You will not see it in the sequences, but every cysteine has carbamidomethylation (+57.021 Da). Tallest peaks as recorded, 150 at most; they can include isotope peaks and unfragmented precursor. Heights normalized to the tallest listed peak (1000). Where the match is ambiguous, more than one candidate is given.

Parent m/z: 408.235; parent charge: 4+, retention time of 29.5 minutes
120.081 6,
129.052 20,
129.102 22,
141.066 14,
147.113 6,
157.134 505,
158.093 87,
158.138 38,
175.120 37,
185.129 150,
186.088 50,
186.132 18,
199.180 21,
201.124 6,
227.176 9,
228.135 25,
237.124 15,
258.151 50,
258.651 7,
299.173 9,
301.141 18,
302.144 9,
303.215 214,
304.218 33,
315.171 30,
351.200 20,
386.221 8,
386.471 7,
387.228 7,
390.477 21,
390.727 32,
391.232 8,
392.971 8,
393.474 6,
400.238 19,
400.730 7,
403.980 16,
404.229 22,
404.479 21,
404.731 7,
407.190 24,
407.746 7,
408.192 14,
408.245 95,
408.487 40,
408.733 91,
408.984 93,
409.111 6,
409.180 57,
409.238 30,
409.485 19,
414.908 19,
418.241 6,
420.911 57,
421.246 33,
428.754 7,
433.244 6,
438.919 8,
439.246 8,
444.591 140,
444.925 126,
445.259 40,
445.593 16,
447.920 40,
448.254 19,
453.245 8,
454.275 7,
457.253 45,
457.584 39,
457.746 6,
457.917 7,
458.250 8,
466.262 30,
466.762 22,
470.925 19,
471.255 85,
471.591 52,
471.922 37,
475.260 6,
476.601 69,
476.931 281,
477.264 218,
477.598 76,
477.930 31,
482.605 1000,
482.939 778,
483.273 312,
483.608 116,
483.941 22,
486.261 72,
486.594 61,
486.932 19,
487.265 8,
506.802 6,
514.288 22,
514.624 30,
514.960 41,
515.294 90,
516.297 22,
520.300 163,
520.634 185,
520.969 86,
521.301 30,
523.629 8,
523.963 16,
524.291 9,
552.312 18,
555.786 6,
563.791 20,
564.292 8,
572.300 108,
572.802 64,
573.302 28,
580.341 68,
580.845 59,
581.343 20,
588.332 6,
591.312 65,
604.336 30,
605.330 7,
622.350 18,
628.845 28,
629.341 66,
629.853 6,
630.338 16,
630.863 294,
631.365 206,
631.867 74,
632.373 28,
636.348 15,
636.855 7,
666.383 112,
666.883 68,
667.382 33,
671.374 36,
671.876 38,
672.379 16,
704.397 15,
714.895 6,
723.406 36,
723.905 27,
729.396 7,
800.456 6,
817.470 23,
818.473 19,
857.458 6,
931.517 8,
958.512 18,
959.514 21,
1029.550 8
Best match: ALNATFRVKNPDKR
Estimated probability: 0.99
Other contenders: none found
Formula: C71H120N24O20; Theoretical neutral mass: 1628.9111 Da; Backbone bonds with an ion: 12 of 13; Neutral mass: 1628.911 Da; Order not fixed by the main ion series: V8-K9
Marked peaks:
120.08 imm F
157.13 a2
158.09 y1-NH3
158.14 a2 M+1
175.12 y1
185.13 b2
186.09 internal NA
186.13 b2 M+1
228.14 internal LN
258.15 y4(2+)
258.65 y4(2+) M+1
299.17 b3
303.22 y2
304.22 y2 M+1
315.17 y5(2+)
390.48 y13(4+)
390.73 y13(4+) M+1
403.98 precursor-NH3(4+)
404.23 precursor-NH3(4+) M+1
404.48 precursor-NH3(4+) M+2
404.73 precursor-NH3(4+) M+3
418.24 y3
420.91 y10(3+)
421.25 y10(3+) M+1
428.75 y7(2+)
444.59 y11(3+)
444.93 y11(3+) M+1
445.26 y11(3+) M+2
445.59 y11(3+) M+3
453.25 b5-H2O
471.26 b5
482.61 y12(3+)
482.94 y12(3+) M+1
483.27 y12(3+) M+2
483.61 y12(3+) M+3
506.80 y8(2+)
515.29 y4
516.30 y4 M+1
520.30 y13(3+)
520.63 y13(3+) M+1
520.97 y13(3+) M+2
521.30 y13(3+) M+3
580.34 y9(2+)
580.85 y9(2+) M+1
581.34 y9(2+) M+2
622.35 y10-NH3(2+)
629.34 y5
630.86 y10(2+)
631.37 y10(2+) M+1
631.87 y10(2+) M+2
632.37 y10(2+) M+3
666.38 y11(2+)
666.88 y11(2+) M+1
667.38 y11(2+) M+2
714.90 y12-NH3(2+)
723.41 y12(2+)
723.91 y12(2+) M+1

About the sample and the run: Derived from Homo sapiens. The peptides result from digestion with trypsin. Acquired with HCD fragmentation.